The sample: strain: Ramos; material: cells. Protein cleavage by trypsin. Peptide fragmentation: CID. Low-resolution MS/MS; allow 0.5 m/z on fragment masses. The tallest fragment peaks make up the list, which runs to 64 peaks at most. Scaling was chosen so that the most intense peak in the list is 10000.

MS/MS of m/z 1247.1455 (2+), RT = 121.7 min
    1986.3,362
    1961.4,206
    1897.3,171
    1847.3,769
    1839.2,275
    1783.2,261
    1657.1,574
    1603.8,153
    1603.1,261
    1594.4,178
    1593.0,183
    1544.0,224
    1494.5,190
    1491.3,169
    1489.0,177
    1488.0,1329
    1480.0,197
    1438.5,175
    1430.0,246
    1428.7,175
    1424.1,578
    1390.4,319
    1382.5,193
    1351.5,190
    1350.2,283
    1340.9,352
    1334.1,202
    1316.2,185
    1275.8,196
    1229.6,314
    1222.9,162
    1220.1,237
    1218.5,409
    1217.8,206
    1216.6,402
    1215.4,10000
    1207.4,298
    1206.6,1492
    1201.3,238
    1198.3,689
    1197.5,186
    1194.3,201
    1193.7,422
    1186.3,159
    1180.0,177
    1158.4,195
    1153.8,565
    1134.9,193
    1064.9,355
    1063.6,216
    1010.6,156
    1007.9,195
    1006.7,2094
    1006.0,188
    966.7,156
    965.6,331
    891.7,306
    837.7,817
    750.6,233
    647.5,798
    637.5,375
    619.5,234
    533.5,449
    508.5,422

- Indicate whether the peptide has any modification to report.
  Yes: a TMTpro tag on the N-terminus, oxidation on M8 and a TMTpro tag on K16.

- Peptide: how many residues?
  Its length is 16 residues.

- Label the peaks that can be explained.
  508.5 is y2 +GK[TMTpro]; 637.5 is y3 +E; 750.6 is y4 +L; 837.7 is y5 +S; 1064.9 is y7 +NI; 1340.9 is y9 +M[Oxidation]E; 1488.0 is y10 +F; 1603.1 is y11 +D; 533.5 is b2 +[TMTpro]-VE; 647.5 is b3 +N; 891.7 is b5 +PF; 1006.7 is b6 +D; 1153.8 is b7 +F; 1430.0 is b9 +M[Oxidation]E; 1544.0 is b10 +N; 1657.1 is b11 +I; 1986.3 is b14 +SLE; 1839.2 is b13-H2O; 1007.9 is b6 isotope; 1489.0 is y10 isotope

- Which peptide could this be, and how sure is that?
  [TMTpro]-VENPFDFM[Oxidation]ENISLEGK[TMTpro] 99%

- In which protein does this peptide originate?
  Ribonucleoside-diphosphate reductase subunit M2 (RRM2, P31350), residues 343 to 358.

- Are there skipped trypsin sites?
  No missed cleavages.